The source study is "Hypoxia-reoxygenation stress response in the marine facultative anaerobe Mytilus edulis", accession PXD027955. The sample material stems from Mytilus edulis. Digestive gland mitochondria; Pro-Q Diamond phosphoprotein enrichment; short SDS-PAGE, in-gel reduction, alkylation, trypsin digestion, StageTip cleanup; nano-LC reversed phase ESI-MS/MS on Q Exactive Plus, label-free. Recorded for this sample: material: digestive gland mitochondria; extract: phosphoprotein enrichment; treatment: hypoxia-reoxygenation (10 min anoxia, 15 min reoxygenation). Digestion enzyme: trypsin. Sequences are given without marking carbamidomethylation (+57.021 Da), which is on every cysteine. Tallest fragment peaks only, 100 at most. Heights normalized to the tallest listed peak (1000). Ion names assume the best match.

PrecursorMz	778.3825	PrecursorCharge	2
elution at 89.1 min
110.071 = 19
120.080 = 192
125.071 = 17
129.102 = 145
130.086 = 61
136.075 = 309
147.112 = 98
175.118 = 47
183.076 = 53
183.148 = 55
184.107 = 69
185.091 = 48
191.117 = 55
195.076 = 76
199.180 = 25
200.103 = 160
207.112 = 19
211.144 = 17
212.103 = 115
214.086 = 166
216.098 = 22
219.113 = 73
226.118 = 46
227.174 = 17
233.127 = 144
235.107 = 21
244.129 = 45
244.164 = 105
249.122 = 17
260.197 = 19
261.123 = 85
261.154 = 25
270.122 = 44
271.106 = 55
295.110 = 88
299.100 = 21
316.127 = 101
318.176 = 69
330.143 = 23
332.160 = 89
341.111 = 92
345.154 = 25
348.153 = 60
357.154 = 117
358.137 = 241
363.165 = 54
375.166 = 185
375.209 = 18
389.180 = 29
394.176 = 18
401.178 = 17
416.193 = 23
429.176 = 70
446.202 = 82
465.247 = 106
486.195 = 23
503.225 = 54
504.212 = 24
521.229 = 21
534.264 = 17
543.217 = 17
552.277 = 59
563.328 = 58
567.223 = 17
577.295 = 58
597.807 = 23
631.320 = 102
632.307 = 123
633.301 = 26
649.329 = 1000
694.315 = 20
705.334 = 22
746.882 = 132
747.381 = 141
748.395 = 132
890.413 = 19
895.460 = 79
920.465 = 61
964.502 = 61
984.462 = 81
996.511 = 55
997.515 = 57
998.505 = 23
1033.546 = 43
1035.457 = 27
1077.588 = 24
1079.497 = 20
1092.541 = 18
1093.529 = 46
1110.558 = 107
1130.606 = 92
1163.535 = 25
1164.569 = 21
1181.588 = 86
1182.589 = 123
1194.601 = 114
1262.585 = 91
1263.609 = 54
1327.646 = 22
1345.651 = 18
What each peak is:
ion	m/z
y1	147.11
y2	261.15
y3	318.18
y4	465.25
y5	552.28
y6	649.33
y7	748.40
y8	895.46
y9	996.51
y10	1110.56
y11	1181.59
b2	212.10
b3	375.17
b4	446.20
y1-18	129.10
y1-17	130.09
y2-17	244.13
y5-18	534.26
y6-18	631.32
y6-17	632.31
y10-18	1092.54
y10-17	1093.53
y11-17	1164.57
b2-17	195.08
b3-18	357.15
b3-17	358.14
b4-17	429.18
b5-17	543.22
b8-17	890.41
a2	184.11
int. PS	185.09
int. YA-28	207.11
int. NT	216.10
int. PY-28	233.13
int. YA	235.11
int. TF	249.12
int. PY	261.12
int. PYA	332.16
int. NTF-18	345.15
int. NTF	363.17
int. PSFG	389.18
int. PSFGN	503.23
int. PYANTF	694.32
Imm-F	120.08
Imm-Y	136.08
y9+i	997.52
y11+i	1182.59
Peptide: NPYANTFVPSFGNK
Assignment confidence: secure, 99%
PTMs: none; Calculated monoisotopic mass: 1554.7467 Da; Backbone bonds with an ion: 12 of 13; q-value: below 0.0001; Protein match: ERF3 (MEDL_60514, A0A8S3URJ0); Residues: 47-60; Taxon: Mytilus edulis